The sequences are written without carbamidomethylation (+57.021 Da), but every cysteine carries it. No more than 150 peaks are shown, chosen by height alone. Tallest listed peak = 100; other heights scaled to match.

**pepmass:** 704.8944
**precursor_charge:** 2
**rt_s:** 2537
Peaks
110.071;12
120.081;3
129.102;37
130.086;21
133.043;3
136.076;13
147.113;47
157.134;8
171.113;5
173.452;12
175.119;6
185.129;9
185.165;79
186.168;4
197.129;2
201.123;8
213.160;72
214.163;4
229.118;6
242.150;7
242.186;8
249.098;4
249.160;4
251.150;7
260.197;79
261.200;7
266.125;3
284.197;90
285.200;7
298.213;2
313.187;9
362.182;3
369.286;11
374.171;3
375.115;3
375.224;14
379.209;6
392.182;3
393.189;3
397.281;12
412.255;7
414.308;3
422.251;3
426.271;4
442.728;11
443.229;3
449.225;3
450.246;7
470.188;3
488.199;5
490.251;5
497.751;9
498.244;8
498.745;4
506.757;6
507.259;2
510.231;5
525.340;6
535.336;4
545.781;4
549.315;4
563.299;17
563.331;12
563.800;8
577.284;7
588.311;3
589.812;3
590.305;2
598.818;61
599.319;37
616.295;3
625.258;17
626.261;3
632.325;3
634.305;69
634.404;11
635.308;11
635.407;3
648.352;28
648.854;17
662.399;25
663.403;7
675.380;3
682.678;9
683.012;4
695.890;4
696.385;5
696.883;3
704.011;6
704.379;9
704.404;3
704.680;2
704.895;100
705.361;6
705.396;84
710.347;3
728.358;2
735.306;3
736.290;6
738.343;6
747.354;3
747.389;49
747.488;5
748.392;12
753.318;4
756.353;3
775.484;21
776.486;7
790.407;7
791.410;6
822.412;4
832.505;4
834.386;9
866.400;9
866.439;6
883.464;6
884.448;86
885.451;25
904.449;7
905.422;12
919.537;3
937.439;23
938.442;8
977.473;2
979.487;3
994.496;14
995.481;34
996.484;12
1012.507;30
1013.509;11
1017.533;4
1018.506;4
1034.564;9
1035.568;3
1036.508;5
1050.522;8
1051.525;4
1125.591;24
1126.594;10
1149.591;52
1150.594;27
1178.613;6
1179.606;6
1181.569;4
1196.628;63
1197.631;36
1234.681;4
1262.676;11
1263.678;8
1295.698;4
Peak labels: 147.11 is y(1) +K | 260.20 is y(2) +L | 375.22 is y(3) +D | 490.25 is y(4) +D | 577.28 is y(5) +S | 634.31 is y(6) +G | 747.39 is y(7) +L | 884.45 is y(8) +H | 442.73 is y(8)²⁺ | 1012.51 is y(9) +Q | 506.76 is y(9)²⁺ | 1125.59 is y(10) +L | 563.30 is y(10)²⁺ | 1196.63 is y(11) +A | 598.82 is y(11)²⁺ | 1295.70 is y(12) +V | 648.35 is y(12)²⁺ | 213.16 is b(2) +IV | 284.20 is b(3) +A | 397.28 is b(4) +L | 525.34 is b(5) +Q | 662.40 is b(6) +H | 775.48 is b(7) +L | 832.51 is b(8) +G | 919.54 is b(9) +S | 1034.56 is b(10) +D | 1149.59 is b(11) +D | 1262.68 is b(12) +L | 129.10 is y(1)-H2O | 130.09 is y(1)-NH3 | 242.19 is y(2)-H2O | 616.30 is y(6)-H2O | 866.44 is y(8)-H2O | 994.50 is y(9)-H2O | 995.48 is y(9)-NH3 | 497.75 is y(9)-H2O²⁺ | 498.24 is y(9)-NH3²⁺ | 1178.61 is y(11)-H2O | 589.81 is y(11)-H2O²⁺ | 590.31 is y(11)-NH3²⁺ | 1017.53 is b(10)-NH3 | 185.17 is a(2) | 369.29 is a(4) | 634.40 is a(6) | 747.49 is a(7) | 1234.68 is a(12) | 695.89 is precursor-H2O²⁺ | 696.39 is precursor-NH3²⁺ | 704.90 is precursor²⁺ | 157.13 is int. AL-CO | 171.11 is int. VA | 185.13 is int. AL | 201.12 is int. DL-CO | 229.12 is int. DL | 242.15 is int. LQ | 251.15 is int. HL | 266.13 is int. QH | 313.19 is int. ALQ | 375.12 is int. GSDD | 379.21 is int. LQH | 412.26 is int. VALQ | 450.25 is int. ALQH | 110.07 is imm H | 186.17 is a(2) iso1 | 214.16 is b(2) iso1 | 261.20 is y(2) iso1 | 285.20 is b(3) iso1 | 443.23 is y(8)²⁺ iso1 | 498.75 is y(9)-NH3²⁺ iso1 | 507.26 is y(9)²⁺ iso1 | 563.80 is y(10)²⁺ iso1 | 599.32 is y(11)²⁺ iso1 | 635.31 is y(6) iso1 | 635.41 is a(6) iso1 | 648.85 is y(12)²⁺ iso1 | 663.40 is b(6) iso1 | 696.88 is precursor-NH3²⁺ iso1 | 705.40 is precursor²⁺ iso1 | 748.39 is y(7) iso1 | 776.49 is b(7) iso1 | 885.45 is y(8) iso1 | 996.48 is y(9)-NH3 iso1 | 1013.51 is y(9) iso1 | 1035.57 is b(10) iso1 | 1126.59 is y(10) iso1 | 1150.59 is b(11) iso1 | 1179.61 is y(11)-H2O iso1 | 1197.63 is y(11) iso1 | 1263.68 is b(12) iso1
Sequence: IVALQHLGSDDLK (confident, 99%)
Modified residues: none
Backbone bonds with an ion: 12 of 12
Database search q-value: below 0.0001
Protein: Methyl-accepting chemotaxis protein (SMUL_1351, A0AA86E2B2)
Measured neutral mass: 1407.774 Da

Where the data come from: Organisms in this study: Sulfurospirillum multivorans and Sulfurospirillum cavolei NBRC 109482. Sample conditions: material: cells; extract: crude extract, short SDS gel cleanup. Digestion protease: trypsin. Mass spectrometer: Orbitrap Fusion. Fragmentation method: HCD.